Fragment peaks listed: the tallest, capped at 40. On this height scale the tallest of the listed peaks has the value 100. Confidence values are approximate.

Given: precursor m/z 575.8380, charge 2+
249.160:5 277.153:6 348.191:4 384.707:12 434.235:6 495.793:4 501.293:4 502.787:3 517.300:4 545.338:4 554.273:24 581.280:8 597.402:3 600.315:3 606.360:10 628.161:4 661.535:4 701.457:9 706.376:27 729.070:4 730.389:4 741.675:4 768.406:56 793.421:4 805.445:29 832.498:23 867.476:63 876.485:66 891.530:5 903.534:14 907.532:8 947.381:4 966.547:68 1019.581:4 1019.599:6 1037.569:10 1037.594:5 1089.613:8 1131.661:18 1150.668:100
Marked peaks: 554.273: y4, 768.406: y5 +K(hib), 384.707: y5^2, 867.476: y6 +V, 434.235: y6^2, 966.547: y7 +V, 1037.569: y8 +A, 597.402: b5, 1019.581: y8-H2O, 1150.668: precursor
Putative peptide: LAVVK(hib)FTMR (0.90)
PTMs: hydroxyisobutyrylation on K5
Elemental formula: C53H91N13O13S
Precursor error: +3.0 ppm
Backbone bonds with an ion: 5 of 8
Species: Mus musculus
Precursor neutral mass: 1149.661 Da
Order not fixed by the main ion series: F6-R9

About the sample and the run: The sample originates from Mus musculus. The sample: material: kidney. enzyme=trypsin. Mass spectrometer: timsTOF Pro. Fragment peaks have been charge-reduced to 1+ wherever their charge could be determined.